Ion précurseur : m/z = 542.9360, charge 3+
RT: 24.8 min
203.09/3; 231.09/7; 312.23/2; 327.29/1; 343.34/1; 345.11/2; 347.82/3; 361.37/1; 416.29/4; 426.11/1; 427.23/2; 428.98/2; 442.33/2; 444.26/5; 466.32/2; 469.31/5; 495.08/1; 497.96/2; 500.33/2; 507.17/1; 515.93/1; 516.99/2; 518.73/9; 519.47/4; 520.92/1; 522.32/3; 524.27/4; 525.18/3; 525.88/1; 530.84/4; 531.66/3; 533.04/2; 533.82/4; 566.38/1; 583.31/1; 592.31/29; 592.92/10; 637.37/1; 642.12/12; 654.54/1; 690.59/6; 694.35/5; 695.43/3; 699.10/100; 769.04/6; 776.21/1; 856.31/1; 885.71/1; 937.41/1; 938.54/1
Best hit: TENVFVNEPVADHR
Confidence: near certain
Modifications: none; Formula: C70H107N21O24; Calculated monoisotopic mass: 1625.7798 Da; Error: +3.9 ppm; Matched intensity: 68%; Bonds covered: 7 of 13; Protein: Trans sialidase, putative (Tb05.29K2.440, Q57VW9); Precursor neutral mass: 1625.786 Da
Matched peaks:
- 312.23: y2
- 694.35: y6
- 347.82: y6++
- 469.31: y8++
- 518.73: y9++
- 592.31: y10++
- 642.12: y11++
- 699.10: y12++
- 231.09: b2
- 444.26: b4
- 203.09: a2
- 416.29: a4

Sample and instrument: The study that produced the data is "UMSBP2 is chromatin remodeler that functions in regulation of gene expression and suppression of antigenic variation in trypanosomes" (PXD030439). Sample from Trypanosoma brucei. Conditions of this sample: material: cell lysate; treatment: affinity pull-down with TbUMSBP2 bait; extract: high-salt eluate, SDS-PAGE gel band, tryptic digest. The protease used was trypsin. The peptide ions were fragmented by CID; the mass spectrometer was LTQ Orbitrap. Fragment tolerance: 0.5 m/z.